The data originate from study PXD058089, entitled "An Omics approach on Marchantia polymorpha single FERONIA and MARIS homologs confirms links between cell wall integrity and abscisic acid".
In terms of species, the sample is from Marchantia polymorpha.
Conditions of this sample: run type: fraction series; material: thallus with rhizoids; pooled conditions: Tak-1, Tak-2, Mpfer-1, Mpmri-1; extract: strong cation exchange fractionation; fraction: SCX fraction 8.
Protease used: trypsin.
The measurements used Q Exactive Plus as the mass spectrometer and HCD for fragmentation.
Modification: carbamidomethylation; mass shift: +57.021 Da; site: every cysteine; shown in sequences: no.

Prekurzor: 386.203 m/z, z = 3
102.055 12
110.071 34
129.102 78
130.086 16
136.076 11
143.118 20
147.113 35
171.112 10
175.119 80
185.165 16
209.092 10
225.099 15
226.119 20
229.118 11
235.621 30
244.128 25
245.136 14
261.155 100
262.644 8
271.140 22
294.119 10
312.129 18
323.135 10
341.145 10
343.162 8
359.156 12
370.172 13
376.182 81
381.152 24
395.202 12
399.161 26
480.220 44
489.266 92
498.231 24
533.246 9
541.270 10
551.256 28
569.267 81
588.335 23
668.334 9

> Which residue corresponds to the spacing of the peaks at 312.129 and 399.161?
Gap 87.032: serine (S), residue mass 87.032.

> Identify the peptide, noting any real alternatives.
#1 SSHSVAVIDNK [very high, 99%]

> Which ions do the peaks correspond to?
110.071 (Imm-H), 129.102 (y1-H2O), 130.086 (y1-NH3), 143.118 (VA-CO internal), 147.113 (y1), 171.112 (VA internal), 225.099 (SH internal), 229.118 (ID internal), 244.128 (y2-NH3), 245.136 (y4^2), 261.155 (y2), 294.119 (b3-H2O), 312.129 (b3), 343.162 (IDN internal), 359.156 (y3-NH3), 376.182 (y3), 381.152 (b4-H2O), 395.202 (HSVA internal), 399.161 (b4), 480.220 (b5-H2O), 489.266 (y4), 498.231 (b5), 541.270 (a6), 551.256 (b6-H2O), 569.267 (b6), 588.335 (y5), 668.334 (b7)

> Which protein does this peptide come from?
Nitrile-specifier protein 5 (AXG93_3096s1060, A0A176W8R0), residues 71 to 81 (not unique: other genes encoding it, 1).